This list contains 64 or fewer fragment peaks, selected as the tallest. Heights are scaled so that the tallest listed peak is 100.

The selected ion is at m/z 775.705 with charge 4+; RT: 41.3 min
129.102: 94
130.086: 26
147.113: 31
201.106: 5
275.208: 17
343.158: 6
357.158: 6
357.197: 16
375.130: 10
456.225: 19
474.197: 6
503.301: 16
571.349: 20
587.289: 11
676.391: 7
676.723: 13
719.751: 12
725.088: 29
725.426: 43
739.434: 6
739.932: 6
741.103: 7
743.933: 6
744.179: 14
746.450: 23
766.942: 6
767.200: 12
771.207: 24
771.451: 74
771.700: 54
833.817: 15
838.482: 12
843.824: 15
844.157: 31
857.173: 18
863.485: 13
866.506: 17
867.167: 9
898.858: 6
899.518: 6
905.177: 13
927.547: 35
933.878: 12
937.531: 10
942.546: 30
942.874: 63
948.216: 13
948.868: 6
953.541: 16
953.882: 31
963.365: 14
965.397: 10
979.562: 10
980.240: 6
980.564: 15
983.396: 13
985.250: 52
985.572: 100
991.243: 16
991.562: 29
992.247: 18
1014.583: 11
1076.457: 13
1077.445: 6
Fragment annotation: 129.102 [y1-H2O] | 771.451 [p-NH3^4+] | 942.874 [b24^3+ M+1] | 771.700 [p-NH3^4+ M+1] | 985.250 [b25^3+] | 725.426 [y18^3+ M+1] | 927.547 [b8] | 953.882 [y24^3+ M+1] | 147.113 [y1] | 844.157 [y21^3+ M+1] | 942.546 [b24^3+] | 725.088 [y18^3+] | 130.086 [y1-NH3] | 771.207 [p-H2O^4+] | 746.450 [b19^3+] | 571.349 [b5] | 275.208 [y2] | 866.506 [b22^3+] | 357.197 [PMK internal] | 953.541 [y24^3+] | 503.301 [y4] | 991.243 [y25^3+] | 843.824 [y21^3+] | 863.485 [y7] | 898.858 [b23^3+]
Best match: KLTLDKLDVRGKRVIMRVDFNVPMKK
Chance of being right: 90%
Modified residues: none | Molecular formula: C138H243N41O35S2 | Monoisotopic mass: 3098.7937 Da | Matched intensity: 61% | Bond coverage: 9 of 25 | Source protein: Phosphoglycerate kinase 2 (PGK2, P07205) | Residues: 6-31 | Organism: Homo sapiens | Observed mass: 3098.791 Da | Stretches of unproven order: T3-D5, K6-D8, V9-D19, F20-V22

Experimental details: The biological source of the sample is Homo sapiens. The sample was digested using trypsin. How were the ions fragmented? By HCD.